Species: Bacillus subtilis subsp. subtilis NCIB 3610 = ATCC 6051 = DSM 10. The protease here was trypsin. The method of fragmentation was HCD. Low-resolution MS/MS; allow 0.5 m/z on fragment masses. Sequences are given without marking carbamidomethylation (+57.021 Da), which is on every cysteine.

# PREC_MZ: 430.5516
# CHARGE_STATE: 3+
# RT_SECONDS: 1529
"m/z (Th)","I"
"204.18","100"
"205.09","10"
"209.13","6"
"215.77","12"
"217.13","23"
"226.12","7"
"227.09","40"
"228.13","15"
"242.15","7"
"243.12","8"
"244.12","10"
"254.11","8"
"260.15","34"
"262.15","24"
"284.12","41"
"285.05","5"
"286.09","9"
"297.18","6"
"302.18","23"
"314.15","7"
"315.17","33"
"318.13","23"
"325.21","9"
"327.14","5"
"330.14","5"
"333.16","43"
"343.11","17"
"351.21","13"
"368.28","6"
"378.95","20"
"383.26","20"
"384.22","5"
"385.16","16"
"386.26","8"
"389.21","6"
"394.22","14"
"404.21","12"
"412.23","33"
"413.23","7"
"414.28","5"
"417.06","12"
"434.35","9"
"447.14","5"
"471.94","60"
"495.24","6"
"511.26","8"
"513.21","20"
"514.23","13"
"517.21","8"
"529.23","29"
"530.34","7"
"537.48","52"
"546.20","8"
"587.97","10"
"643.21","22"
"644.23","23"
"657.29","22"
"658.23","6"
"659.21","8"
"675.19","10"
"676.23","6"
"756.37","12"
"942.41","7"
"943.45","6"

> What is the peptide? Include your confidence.
1) DTMGEVKVPADK - high, 99%

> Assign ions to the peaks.
215.77: y4(2+)
217.13: b2
244.12: y2-H2O
262.15: y2
315.17: y9(3+) or y3-H2O
330.14: b3-H2O
333.16: y3
378.95: y7(2+)
412.23: y4-H2O
434.35: y8-H2O(2+)
471.94: y9(2+)
511.26: y5-H2O
529.23: y5
530.34: y5+i
537.48: y10(2+)
587.97: y11(2+)
657.29: y6
658.23: y6+i
756.37: y7
942.41: y9

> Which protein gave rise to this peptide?
Fumarate hydratase class II (fumC, P07343), residues 8 to 19.

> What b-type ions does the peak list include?
b2.

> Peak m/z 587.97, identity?
The peak at m/z 587.97 is y11(2+): the last 11 residues (TMGEVKVPADK), charge 2+.